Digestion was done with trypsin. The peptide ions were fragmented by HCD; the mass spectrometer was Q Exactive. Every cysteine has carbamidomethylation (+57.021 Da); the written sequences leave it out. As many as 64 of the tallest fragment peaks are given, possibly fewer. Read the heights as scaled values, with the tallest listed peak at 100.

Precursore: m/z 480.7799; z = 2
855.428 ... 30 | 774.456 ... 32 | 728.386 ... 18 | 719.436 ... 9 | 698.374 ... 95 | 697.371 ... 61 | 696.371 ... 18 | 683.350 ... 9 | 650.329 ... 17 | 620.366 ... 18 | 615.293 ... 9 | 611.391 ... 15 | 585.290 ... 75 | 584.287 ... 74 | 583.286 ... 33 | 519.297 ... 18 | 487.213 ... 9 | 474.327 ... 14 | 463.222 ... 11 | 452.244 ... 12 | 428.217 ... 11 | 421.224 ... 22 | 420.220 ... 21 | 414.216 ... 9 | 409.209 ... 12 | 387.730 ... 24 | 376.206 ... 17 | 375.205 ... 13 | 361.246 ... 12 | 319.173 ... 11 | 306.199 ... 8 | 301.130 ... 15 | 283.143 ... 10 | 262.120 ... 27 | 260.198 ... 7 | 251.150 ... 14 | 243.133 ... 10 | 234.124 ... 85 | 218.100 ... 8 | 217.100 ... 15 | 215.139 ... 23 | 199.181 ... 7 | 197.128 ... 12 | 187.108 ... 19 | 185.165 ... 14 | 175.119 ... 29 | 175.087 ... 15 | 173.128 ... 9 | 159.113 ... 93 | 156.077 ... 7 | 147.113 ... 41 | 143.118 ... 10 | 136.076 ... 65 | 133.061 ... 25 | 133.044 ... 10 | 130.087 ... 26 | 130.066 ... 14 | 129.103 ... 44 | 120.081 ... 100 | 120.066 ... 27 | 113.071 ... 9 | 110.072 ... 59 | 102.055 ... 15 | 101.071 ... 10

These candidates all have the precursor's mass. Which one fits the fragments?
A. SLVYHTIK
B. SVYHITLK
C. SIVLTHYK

It is B, SVYHITLK.

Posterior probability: 99%
Fragment assignments:
110.07 immonium H
129.10 y1-H2O
130.09 y1-NH3
136.08 immonium Y
147.11 y1
159.11 a2
187.11 b2
260.20 y2
306.20 y5²⁺
361.25 y3
387.73 y6²⁺
414.22 internal YHI
474.33 y4
611.39 y5
683.35 b6-H2O
774.46 y6